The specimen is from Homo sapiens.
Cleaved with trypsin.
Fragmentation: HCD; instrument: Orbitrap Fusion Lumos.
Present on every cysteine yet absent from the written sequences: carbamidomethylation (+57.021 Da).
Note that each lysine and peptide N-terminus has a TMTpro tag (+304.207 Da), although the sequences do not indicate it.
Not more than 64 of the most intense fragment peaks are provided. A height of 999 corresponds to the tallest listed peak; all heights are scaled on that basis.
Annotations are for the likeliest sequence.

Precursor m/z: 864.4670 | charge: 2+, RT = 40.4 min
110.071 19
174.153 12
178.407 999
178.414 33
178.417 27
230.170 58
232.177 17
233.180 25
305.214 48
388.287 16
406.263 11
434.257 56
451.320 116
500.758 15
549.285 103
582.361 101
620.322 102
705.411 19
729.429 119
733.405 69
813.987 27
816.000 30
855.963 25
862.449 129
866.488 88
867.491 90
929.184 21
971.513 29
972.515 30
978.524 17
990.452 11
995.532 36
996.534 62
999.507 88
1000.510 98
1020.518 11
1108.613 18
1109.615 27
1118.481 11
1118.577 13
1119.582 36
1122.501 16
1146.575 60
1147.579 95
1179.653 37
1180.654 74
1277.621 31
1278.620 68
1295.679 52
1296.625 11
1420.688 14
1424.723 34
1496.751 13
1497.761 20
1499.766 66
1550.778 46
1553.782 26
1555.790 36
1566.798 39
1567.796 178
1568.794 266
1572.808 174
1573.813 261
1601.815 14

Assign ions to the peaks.
110.071: imm. H
305.214: whole tag
406.263: a1
434.257: b1
451.320: y1
549.285: b2
582.361: y2
620.322: b3
705.411: a4
729.429: y3
733.405: b4
855.963: prec-NH3^2
862.449: b5
866.488: y4
867.491: y4 isotope
971.513: a6
972.515: a6 isotope
995.532: y5
999.507: b6
1000.510: b6 isotope
1108.613: y6
1118.577: a7
1146.575: b7
1179.653: y7
1277.621: b8

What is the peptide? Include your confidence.
EDAIEHFMK
Confidence in the match: very high
Runners-up: none in contention

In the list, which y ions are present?
y1, y2, y3, y4, y5, y6 and y7.

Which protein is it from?
Poly [ADP-ribose] polymerase 1 (PARP1, P09874), residues 608 to 616.

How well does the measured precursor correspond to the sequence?
Theoretical m/z = 864.4677, thus error = -0.9 ppm.